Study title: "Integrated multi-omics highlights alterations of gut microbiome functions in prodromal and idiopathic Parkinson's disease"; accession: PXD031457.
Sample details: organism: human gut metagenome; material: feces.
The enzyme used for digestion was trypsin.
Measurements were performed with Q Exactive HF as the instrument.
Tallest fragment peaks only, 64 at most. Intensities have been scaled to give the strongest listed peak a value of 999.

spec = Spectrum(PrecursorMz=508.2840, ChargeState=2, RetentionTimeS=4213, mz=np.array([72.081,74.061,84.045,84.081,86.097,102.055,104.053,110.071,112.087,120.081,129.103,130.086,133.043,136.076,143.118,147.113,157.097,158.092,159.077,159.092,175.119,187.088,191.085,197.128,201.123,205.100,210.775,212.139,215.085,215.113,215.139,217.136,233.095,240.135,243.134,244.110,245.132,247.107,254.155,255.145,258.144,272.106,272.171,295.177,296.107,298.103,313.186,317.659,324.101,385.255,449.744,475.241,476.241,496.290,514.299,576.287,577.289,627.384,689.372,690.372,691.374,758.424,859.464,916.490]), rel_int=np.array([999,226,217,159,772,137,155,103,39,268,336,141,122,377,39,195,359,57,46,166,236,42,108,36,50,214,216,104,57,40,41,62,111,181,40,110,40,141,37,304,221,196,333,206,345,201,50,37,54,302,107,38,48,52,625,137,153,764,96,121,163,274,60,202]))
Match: VGTMIEIPR - 99%
Error: +0.2 ppm | Measured neutral mass: 1014.553 Da
Annotation:
imm V	72.081
imm T	74.061
imm E-H2O	84.045
imm L/I	86.097
imm E	102.055
imm M	104.053
imm R-NH3	112.087
a2	129.103
b2	157.097
y1-NH3	158.092
internal GT	159.077
y1	175.119
internal TM-CO	205.100
internal TM-H2O	215.085
internal IE-CO	215.139
internal MI-CO	217.136
internal TM	233.095
b3-H2O	240.135
internal IE	243.134
internal MI	245.132
y2-NH3	255.145
b3	258.144
y2	272.171
y3	385.255
y8-H2O++	449.744
y4-H2O	496.290
y4	514.299
y5	627.384
y6	758.424
y7	859.464
y8	916.490